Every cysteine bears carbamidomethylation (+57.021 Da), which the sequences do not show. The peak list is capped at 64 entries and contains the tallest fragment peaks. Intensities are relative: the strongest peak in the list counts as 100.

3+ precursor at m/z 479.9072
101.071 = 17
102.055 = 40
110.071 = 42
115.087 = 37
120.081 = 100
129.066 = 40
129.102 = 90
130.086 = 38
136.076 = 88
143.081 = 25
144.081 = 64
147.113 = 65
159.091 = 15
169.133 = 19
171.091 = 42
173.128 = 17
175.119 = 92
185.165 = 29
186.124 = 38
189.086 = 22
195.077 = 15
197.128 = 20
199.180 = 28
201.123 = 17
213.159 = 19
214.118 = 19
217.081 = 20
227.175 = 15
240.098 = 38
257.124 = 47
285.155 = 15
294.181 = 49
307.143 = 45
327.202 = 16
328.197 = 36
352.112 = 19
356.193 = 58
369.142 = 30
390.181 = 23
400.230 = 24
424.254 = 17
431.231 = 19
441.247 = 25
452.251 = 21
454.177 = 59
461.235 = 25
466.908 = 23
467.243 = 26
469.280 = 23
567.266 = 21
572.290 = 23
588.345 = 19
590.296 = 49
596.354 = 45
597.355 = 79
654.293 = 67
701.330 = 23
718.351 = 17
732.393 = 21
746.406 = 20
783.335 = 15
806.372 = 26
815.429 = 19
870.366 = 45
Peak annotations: y(1) +K (147.113), y(2) +C (307.143), y(3) +M[Oxidation] (454.177), y(4) +L (567.266), y(5) +S (654.293), y(6) +E (783.335), y(7) +S (870.366), b(2) +AA (143.081), b(3) +N (257.124), b(4) +V (356.193), b(5) +L (469.280), y(1)-H2O (129.102), y(1)-NH3 (130.086), y(3)-CH4SO (390.181), y(5)-CH4SO (590.296), y(7)-CH4SO (806.372), b(3)-NH3 (240.098), b(5)-NH3 (452.251), a(2) (115.087), a(4) (328.197), int ANV (285.155), int NVL (327.202), imm(E) (102.055)
Peptide: AANVLVSESLM[Oxidation]CK (confident, 99%)
Modifications: oxidation on M11
Chemical formula: C59H104N16O21S2
Monoisotopic mass: 1436.7003 Da
Bond coverage: 11 of 12
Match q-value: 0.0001
Protein's organism: Mus musculus
Observed mass: 1436.700 Da
Residues the ladder does not order: none

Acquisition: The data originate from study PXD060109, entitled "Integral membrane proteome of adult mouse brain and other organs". Sample species: Mus musculus. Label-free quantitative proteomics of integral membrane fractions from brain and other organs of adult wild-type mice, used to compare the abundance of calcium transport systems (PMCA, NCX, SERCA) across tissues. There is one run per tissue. Cleavage enzyme: trypsin.